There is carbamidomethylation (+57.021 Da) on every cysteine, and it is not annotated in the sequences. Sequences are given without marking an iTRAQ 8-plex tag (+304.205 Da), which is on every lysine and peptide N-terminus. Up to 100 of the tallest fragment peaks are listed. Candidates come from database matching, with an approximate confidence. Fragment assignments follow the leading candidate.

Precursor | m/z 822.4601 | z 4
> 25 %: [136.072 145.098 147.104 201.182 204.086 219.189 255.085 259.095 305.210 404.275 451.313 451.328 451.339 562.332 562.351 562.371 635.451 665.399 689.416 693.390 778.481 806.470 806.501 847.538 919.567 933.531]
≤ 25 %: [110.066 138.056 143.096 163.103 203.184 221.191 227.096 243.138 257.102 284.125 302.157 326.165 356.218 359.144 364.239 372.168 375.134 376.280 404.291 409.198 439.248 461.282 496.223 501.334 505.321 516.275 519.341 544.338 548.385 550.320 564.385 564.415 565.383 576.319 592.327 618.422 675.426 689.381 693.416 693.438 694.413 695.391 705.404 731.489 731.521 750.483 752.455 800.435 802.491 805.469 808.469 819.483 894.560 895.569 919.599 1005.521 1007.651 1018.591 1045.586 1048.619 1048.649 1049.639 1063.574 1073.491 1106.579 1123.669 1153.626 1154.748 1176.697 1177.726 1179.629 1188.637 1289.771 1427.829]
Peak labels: 451.313 y1, 635.451 y3, 1063.574 y7, 1176.697 y8, 1289.771 y9, 404.275 b1, 505.321 b2, 562.351 b3, 693.390 b4, 806.470 b5, 919.567 b6, 1048.619 b7, 1179.629 b8, 618.422 y3-17, 1045.586 y7-18, 705.404 y10-17^2, 544.338 b3-18, 376.280 a1, 665.399 a4, 778.481 a5, 284.125 int(PDA), 356.218 int(LLE), 375.134 int(MDQ), 305.210 whole tag
Candidates:
#1 VTGMLLEMDQPEVLHLIESPDALK	0.99
Modifications: only the fixed ones
Chemical formula: C132[13C]14H244N34[15N]2O44S2
Monoisotopic mass: 3285.7814 Da
Error: +9.1 ppm
Cleavages seen: 13 of 23
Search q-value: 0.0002
Observed mass: 3285.811 Da
Order not shown by the fragments: D9-H15, E18-D21, A22-L23

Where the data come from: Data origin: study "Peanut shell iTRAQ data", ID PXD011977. The sample is from Arachis hypogaea. Recorded for this sample: run type: fraction series; material: shell; extract: high-pH reversed-phase peptide fraction; itraq channels: mixed treatment conditions. The sample was digested using trypsin. For these measurements the instrument was TripleTOF 5600.